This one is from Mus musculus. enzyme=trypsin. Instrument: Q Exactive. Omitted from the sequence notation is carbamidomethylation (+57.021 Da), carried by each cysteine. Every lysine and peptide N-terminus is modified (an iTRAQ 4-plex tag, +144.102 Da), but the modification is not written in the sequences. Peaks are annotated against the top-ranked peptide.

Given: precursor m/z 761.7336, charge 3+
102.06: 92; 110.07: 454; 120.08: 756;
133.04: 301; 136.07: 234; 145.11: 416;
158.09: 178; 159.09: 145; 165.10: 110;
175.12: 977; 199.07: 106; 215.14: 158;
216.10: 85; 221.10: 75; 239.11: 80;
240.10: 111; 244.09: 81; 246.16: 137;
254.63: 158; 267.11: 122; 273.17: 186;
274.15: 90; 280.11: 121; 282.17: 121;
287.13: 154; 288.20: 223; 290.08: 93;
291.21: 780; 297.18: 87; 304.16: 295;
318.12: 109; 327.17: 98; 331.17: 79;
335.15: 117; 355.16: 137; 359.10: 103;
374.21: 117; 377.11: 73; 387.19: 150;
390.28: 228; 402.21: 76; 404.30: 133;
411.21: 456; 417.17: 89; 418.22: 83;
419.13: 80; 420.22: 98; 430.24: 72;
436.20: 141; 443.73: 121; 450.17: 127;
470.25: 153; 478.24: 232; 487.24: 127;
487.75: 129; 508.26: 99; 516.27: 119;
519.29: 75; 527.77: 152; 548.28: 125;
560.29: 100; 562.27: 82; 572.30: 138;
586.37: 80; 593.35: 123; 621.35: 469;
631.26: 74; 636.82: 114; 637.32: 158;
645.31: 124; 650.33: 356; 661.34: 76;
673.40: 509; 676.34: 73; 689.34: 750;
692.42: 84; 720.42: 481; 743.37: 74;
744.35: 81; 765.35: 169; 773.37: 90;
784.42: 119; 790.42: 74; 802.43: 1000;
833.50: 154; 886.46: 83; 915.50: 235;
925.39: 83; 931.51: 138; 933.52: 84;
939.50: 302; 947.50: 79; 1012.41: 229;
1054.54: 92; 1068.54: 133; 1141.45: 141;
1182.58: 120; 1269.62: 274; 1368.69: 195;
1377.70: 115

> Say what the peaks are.
102.06: imm(E)
110.07: imm(H)
145.11: tag ion
158.09: y_1-NH3
159.09: imm(W)
175.12: y_1
273.17: b_1
287.13: int(SQA)
288.20: y_2
374.21: b_2
417.17: int(TWE)
470.25: y_8 2+
586.37: y_5
661.34: a_4
673.40: y_6
689.34: b_4
802.43: b_5
915.50: b_6
939.50: y_8
1068.54: y_9
1182.58: y_10
1269.62: y_11
1368.69: y_12

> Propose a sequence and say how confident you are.
QTWELLVSNEHESQAVIR [confident, 99%]

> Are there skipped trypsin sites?
It has none.

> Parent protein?
Fascin-3 (Fscn3, Q9QXW4), residues 48 to 65.